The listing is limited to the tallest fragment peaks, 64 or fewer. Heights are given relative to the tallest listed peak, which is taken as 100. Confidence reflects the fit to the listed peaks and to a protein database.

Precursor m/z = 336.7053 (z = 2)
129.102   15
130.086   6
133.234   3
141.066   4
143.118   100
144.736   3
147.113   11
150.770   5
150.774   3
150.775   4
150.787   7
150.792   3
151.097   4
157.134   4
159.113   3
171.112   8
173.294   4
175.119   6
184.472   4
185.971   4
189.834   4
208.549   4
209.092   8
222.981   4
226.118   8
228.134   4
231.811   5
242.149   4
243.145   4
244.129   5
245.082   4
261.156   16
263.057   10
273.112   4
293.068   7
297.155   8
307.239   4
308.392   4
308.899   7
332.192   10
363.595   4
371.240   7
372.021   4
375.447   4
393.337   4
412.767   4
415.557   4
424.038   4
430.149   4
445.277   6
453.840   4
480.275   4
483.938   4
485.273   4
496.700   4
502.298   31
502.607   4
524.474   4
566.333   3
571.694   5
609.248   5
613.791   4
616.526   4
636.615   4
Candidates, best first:
* GIGLANK (almost certain, 98%)
Elemental formula: C29H53N9O9 | Monoisotopic mass: 671.3966 Da | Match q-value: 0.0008 | Order taken from the database: G1-I2
Assignments: 147.113: y1, 261.156: y2, 332.192: y3, 445.277: y4, 502.298: y5, 171.112: b2, 228.134: b3, 129.102: y1-H2O, 130.086: y1-NH3, 243.145: y2-H2O, 244.129: y2-NH3, 485.273: y5-NH3, 143.118: a2, 242.149: internal GLA

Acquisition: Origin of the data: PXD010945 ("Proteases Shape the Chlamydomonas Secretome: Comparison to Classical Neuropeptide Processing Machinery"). Sample source (organism): Chlamydomonas reinhardtii. Protease: trypsin. Mass spectrometer: Orbitrap Fusion.